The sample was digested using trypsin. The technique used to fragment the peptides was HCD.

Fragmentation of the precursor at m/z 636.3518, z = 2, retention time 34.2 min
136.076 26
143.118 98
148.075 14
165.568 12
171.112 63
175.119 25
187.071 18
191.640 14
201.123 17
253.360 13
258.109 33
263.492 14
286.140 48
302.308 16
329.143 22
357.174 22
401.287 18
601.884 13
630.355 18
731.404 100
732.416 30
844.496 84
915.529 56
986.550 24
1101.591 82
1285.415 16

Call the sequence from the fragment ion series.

The precursor at m/z 636.3518 with charge 2+ has a neutral mass of 1270.689 Da.

Take water plus a proton (19.018) as the start and read the y series from the C-terminus:
y1 175.119: +156.101 = R
y3 401.287: +226.168 = a gap consistent with L/I + L/I
y5 630.355: +229.068 = a gap that may be D + N (this step gives no order)
y6 731.404: +101.049 = T
y7 844.496: +113.092 = L/I
y8 915.529: +71.033 = A
y9 986.550: +71.021 = A
y10 1101.591: +115.041 = D
Delta (MH+ - last y): 170.11 = a gap that may be A + V, or G + L/I (this step gives no order)

Take a proton (1.007) as the start and read the b series from the N-terminus:
b2 171.112: +170.105 = a gap that may be A + V, or G + L/I (this step gives no order)
b3 286.140: +115.028 = D
b4 357.174: +71.034 = A

Reading, N- to C-terminus: <170.105>DAALT<229.068><226.168>R (unresolved stretches are given as masses). Each L may be isoleucine.

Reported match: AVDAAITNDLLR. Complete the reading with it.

170.105 Da is AV, whose residues add up to 170.106.
229.068 Da is ND, whose residues add up to 229.070.
226.168 Da is LL, whose residues add up to 226.168.
Peptide mass: 1270.688 Da (calculated).

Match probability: 99%
Fragment assignments: 143.118 [a(2)] | 171.112 [b(2)] | 175.119 [y(1)] | 187.071 [int DA] | 258.109 [int DAA] | 286.140 [b(3)] | 357.174 [b(4)] | 401.287 [y(3)] | 630.355 [y(5)] | 731.404 [y(6)] | 844.496 [y(7)] | 915.529 [y(8)] | 986.550 [y(9)] | 1101.591 [y(10)]